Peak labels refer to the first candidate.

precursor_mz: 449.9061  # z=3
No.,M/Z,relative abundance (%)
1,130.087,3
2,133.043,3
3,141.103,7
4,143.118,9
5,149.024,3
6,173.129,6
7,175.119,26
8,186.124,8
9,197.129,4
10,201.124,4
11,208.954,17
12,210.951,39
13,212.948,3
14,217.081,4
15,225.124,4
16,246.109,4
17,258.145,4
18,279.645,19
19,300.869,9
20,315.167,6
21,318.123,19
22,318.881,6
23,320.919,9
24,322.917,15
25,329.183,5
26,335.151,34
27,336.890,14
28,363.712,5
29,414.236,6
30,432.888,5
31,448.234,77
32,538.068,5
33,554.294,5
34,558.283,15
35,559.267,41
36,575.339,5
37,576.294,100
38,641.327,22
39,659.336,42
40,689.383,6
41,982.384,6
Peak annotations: y(1) 175.119, y(2) 335.151, y(3) 448.234, y(4) 576.294, y(5) 689.383, b(1) 186.124, b(2) 315.167, b(3) 414.236, b(4)^2+ 258.145, b(6) 659.336, y(2)-NH3 318.123, y(4)-H2O 558.283, y(4)-NH3 559.267, b(5)-H2O 554.294, b(6)-H2O 641.327, int. VT-CO 173.129, int. VT 201.124, int. TGS 246.109, int. SIQ 329.183, immonium C(cam) 133.043
Peptide call: (cam)-KEVTGSIQLC(cam)R, probability 85% / K(cam)EVTGSIQLC(cam)R, probability 5%
The peaks do not settle the modification site.
Modifications: carbamidomethylation on the N-terminus and carbamidomethylation on C10 | Elemental formula: C55H98N18O19S | Backbone bonds with an ion: 9 of 10 | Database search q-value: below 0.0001 | Neutral mass: 1346.696 Da | Order not shown by the fragments: G5-S6

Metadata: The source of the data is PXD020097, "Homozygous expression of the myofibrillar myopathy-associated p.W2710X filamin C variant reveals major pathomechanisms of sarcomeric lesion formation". Sample: Mus musculus. The study examines homozygous knock-in mice carrying the myofibrillar myopathy-associated filamin C p.W2711X truncation to uncover mechanisms of sarcomeric lesion formation. Type I and type II fibers were laser-microdissected from soleus muscle of homozygous and wild-type mice and compared by label-free spectral-counting proteomics. Experimental condition: material: soleus muscle fiber sarcoplasm, laser-microdissected; extract: tryptic digest. Enzyme: trypsin. Acquired on Q Exactive.